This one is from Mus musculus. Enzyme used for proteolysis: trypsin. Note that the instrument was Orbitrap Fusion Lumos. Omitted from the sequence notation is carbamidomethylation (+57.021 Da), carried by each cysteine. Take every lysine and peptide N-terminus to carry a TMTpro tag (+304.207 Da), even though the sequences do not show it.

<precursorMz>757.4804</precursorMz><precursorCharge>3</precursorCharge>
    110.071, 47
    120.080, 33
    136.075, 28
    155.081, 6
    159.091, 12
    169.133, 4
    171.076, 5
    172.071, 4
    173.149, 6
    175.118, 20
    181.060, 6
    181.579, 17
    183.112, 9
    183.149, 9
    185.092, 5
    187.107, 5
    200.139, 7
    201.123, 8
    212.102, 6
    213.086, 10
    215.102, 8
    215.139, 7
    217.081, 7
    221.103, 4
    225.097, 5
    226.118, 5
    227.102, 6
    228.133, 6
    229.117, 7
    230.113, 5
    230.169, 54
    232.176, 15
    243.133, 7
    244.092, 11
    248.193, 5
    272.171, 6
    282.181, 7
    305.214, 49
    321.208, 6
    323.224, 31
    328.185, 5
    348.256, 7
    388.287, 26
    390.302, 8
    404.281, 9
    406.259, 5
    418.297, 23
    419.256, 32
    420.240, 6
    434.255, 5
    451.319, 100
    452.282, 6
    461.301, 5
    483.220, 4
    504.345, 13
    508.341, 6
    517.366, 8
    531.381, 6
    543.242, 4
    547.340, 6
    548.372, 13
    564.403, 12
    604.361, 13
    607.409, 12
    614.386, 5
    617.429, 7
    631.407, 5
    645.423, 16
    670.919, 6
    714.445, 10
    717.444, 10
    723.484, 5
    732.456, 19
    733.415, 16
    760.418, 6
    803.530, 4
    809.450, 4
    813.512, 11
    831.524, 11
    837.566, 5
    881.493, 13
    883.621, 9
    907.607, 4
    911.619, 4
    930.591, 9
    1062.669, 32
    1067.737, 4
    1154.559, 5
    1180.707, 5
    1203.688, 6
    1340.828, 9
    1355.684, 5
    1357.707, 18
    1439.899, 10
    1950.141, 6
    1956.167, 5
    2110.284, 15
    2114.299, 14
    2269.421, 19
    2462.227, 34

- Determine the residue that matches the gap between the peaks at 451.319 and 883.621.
  A gap of 432.302 fits lysine (K) with a TMTpro tag, residue mass 432.302.

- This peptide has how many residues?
  13 amino acid residues.

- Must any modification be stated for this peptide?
  No.

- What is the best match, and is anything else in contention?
  #1 NILSVVGTDALKK, probability 0.99

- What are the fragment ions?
  y1	451.319
y2	883.621
y4	1067.737
y7	1340.828
y7++	670.919
y8	1439.899
y10++	813.512
b1	419.256
b3	645.423
b4	732.456
b5	831.524
b6	930.591
b9	1203.688
b4-H2O	714.445
a2	504.345
a3	617.429
a5	803.530
intact tag	305.214

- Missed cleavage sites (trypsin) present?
  missed=1; after K12.